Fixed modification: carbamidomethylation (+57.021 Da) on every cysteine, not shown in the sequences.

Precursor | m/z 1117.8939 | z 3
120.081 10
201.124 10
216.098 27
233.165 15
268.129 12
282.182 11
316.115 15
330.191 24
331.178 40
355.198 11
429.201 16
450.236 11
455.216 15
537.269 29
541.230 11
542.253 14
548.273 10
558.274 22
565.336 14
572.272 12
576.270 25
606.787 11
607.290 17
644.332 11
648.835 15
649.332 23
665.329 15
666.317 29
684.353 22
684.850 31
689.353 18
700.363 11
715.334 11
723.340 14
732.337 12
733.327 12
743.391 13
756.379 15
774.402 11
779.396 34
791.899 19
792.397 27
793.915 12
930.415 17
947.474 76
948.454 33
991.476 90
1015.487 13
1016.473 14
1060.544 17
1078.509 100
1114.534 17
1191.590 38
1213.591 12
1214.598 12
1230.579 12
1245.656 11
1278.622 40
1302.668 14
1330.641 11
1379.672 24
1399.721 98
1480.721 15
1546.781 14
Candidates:
  SQPSTANGGFPSVVVTAVTATTSISPDIESTW(+15.99)K, low
Neutral mass: 3350.660 Da
Peak labels: y9 at 1078.51 | y8 at 991.48 | y2-H2O at 331.18 | y11 at 1278.62 | y10 at 1191.59 | y6 at 779.40 | y5 at 666.32 | y4 at 537.27 | b2 at 216.10 | y12 at 1379.67 | y13 at 1480.72 | int PDIE at 455.22 | b6 at 572.27 | b13 at 1230.58 | y3 at 450.24 | Imm-F at 120.08

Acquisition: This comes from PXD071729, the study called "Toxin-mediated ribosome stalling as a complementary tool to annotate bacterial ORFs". Sample source (organism): Mycobacterium tuberculosis H37Rv. The digesting enzyme was trypsin. MS instrument: Orbitrap Eclipse.